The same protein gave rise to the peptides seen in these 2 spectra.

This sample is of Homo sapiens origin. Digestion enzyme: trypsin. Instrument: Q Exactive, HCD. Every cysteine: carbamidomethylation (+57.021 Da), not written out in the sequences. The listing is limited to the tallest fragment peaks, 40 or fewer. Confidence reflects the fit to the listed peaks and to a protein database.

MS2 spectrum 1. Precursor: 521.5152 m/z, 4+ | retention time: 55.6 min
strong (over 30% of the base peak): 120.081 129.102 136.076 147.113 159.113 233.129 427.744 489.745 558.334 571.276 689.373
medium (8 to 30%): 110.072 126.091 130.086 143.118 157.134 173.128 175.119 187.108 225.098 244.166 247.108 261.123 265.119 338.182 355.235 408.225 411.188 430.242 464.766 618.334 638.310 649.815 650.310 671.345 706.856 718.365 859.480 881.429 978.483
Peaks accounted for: 147.11 y1 +K; 558.33 y5; 718.37 y6 +C; 881.43 y7 +Y; 978.48 y8 +P; 489.75 y8++; 571.28 y9++ +Y; 706.86 y12++ +TAV; 225.10 b2 +SH; 338.18 b3 +L; 671.35 b6 +YGI; 129.10 y1-H2O; 130.09 y1-NH3; 110.07 imm. H; 136.08 imm. Y
Putative IDs:
* SHLYGITAVYPYCPTGRK - firm

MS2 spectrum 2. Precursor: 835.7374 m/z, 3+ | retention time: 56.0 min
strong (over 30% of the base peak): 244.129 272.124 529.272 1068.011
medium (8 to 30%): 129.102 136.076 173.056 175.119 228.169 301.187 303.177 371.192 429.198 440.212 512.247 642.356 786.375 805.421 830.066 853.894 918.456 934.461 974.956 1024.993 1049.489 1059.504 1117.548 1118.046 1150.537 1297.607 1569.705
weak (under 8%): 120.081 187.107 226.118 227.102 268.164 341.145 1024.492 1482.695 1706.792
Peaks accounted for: 175.12 y1 +R; 303.18 y2 +Q; 529.27 y4 +PE; 642.36 y5 +L; 805.42 y6 +Y; 934.46 y7 +E; 1049.49 y8 +D; 1150.54 y9 +T; 1297.61 y10 +F; 1482.70 y12 +GQ; 1569.71 y13 +S; 853.89 y14++ +H; 974.96 y16++ +NK; 1024.49 y17++ +V; 1068.01 y18++ +S; 1117.55 y19++ +V; 173.06 b2 +DG; 272.12 b3 +V; 371.19 b4 +V; 786.38 b15++; 512.25 y4-NH3; 1059.50 y18-NH3++; 440.21 b5-H2O; 244.13 a3; 830.07 p-NH3+++; 187.11 internal VS; 227.10 internal PE; 120.08 imm. F; 136.08 imm. Y; 1024.99 y17++ 13C; 1118.05 y19++ 13C
Putative IDs:
* DGVVSVNKHSGQFTDEYLPEQR - firm

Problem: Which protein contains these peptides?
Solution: Nidogen-2 (NID2, Q14112).

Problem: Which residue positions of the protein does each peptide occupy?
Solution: DGVVSVNKHSGQFTDEYLPEQR (1336-1357), SHLYGITAVYPYCPTGRK (1358-1375).

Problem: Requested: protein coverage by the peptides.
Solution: 3%, that is 40 of 1375 residues.